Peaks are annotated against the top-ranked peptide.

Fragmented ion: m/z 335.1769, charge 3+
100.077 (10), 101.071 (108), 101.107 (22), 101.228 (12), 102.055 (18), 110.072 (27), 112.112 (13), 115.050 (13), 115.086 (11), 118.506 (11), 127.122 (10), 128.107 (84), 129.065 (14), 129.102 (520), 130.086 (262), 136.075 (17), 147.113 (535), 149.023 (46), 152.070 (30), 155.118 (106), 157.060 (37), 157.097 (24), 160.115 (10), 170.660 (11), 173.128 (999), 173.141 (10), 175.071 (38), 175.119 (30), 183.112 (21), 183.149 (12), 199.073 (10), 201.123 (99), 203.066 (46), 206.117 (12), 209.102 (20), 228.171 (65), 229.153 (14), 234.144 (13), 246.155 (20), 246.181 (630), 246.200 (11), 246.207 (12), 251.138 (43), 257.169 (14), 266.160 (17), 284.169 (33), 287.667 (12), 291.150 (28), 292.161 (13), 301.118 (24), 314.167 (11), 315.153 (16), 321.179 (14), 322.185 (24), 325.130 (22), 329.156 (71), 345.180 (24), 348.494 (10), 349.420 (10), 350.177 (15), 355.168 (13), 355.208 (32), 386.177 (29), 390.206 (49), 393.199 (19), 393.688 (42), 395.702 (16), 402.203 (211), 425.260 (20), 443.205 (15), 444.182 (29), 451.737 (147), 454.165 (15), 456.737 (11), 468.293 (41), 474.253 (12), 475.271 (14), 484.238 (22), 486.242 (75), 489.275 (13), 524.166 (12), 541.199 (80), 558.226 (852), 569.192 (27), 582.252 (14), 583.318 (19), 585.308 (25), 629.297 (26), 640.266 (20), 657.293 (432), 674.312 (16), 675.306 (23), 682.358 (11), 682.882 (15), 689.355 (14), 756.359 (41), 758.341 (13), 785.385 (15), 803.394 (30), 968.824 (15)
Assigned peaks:
ion	m/z
y1 +K	147.113
y2 +V	246.181
y5 2+ +RGD	287.667
y6 +D	689.355
y6 2+	345.180
y7 +N	803.394
y7 2+	402.203
y8 2+ +V	451.737
b2 +TV	201.123
b7	758.341
y1-H2O	129.102
y1-NH3	130.086
y2-H2O	228.171
y2-NH3	229.153
y7-H2O	785.385
y7-H2O 2+	393.199
y7-NH3 2+	393.688
b2-H2O	183.112
a2	173.128
internal-DRG	329.156
internal-NDR	386.177
internal-DRGD	444.182
immonium K	101.107
Candidates:
- TVNDRGDVK: 0.99
Molecular formula: C40H70N14O16; Precursor error: -0.5 ppm; Cleavages seen: 6 of 8; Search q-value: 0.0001; Order not shown by the fragments: R5-D7

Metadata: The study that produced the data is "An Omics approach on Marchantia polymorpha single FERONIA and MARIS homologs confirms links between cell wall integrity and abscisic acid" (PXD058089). The specimen is from Marchantia polymorpha. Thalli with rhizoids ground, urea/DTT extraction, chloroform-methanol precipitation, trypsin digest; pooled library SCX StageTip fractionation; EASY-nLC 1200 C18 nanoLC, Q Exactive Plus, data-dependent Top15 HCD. Sample conditions: run type: fraction series; material: thallus with rhizoids; pooled conditions: Tak-1, Tak-2, Mpfer-1, Mpmri-1; extract: strong cation exchange fractionation; fraction: SCX fraction 7. Digestion of the proteins employed trypsin. Acquired on Q Exactive Plus with HCD.